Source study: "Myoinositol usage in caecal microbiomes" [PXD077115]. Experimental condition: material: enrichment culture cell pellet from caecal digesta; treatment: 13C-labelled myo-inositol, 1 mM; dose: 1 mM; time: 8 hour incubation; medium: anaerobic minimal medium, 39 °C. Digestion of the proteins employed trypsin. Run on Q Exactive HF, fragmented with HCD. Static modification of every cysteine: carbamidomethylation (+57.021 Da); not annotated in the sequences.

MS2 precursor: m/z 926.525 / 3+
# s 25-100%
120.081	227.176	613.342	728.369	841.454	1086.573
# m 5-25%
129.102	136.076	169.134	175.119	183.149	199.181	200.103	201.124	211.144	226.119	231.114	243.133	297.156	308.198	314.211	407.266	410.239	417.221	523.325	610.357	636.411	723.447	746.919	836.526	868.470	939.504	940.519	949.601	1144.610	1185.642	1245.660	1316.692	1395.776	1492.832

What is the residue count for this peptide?
Peptide length = 28 residues.

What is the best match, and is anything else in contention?
* LLSPGAALLLLEAQAATGFVLDPVGNAR (prob. 99%)

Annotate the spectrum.
120.081 Imm-F, 175.119 y1, 199.181 a2, 200.103 int. AQ, 201.124 int. LS, 226.119 int. PGA, 227.176 b2, 243.133 int. LE, 297.156 int. PGAA, 314.211 b3, 410.239 int. PGAAL, 417.221 y4, 523.325 int. PGAALL, 610.357 b7, 613.342 y6, 723.447 b8, 728.369 y7, 836.526 b9, 841.454 y8, 940.519 y9, 949.601 b10, 1144.610 y11, 1245.660 y12, 1316.692 y13